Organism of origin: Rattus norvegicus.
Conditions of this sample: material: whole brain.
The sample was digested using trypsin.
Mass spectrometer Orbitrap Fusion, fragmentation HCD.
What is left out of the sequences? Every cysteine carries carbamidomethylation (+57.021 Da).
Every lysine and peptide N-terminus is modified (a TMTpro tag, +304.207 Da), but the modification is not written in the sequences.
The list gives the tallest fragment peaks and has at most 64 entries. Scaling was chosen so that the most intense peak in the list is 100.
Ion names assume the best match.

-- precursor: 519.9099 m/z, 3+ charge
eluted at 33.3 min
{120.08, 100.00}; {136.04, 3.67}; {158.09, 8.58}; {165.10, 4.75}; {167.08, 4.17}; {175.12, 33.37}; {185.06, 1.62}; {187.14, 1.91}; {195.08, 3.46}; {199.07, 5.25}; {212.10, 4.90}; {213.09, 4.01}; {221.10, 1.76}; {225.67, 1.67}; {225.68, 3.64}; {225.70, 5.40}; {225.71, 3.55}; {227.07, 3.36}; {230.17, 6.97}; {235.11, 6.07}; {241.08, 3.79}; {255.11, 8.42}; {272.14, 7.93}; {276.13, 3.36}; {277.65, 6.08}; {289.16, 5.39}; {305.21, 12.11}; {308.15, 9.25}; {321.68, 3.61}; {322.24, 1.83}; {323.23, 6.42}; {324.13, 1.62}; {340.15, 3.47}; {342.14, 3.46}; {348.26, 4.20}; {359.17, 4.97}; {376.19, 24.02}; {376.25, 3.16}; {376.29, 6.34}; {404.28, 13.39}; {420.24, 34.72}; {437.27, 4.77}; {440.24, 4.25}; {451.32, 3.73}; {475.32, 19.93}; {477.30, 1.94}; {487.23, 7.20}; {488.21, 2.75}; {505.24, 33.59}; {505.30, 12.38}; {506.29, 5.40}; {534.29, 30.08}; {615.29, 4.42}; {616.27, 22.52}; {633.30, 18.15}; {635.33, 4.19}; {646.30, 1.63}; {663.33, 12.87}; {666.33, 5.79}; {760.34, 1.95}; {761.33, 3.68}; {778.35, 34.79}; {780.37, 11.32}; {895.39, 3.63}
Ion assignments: y1 at 175.12, y2 at 289.16, y3 at 376.19, y4 at 505.24, y5 at 633.30, y6 at 780.37, y7 at 895.39, b1 at 420.24, b2 at 534.29, b3 at 663.33, b4 at 778.35, y1-NH3 at 158.09, y2-NH3 at 272.14, y3-NH3 at 359.17, y4-H2O at 487.23, y4-NH3 at 488.21, y5-H2O at 615.29, y5-NH3 at 616.27, y5-H2O(2+) at 308.15, b3-NH3 at 646.30, b4-H2O at 760.34, b4-NH3 at 761.33, a2 at 506.29, a3 at 635.33, internal-FQ at 276.13, F immonium at 120.08, intact tag at 305.21
Possible peptides:
* DNEDFQESNR (99%)
Formula: C57[13C]7H97N17[15N]2O26; Theoretical neutral mass: 1556.7028 Da; Share of listed intensity explained: 71%; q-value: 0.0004; From protein: Ceruloplasmin (Cp, P13635); Residues: 248-257; Precursor neutral mass: 1556.708 Da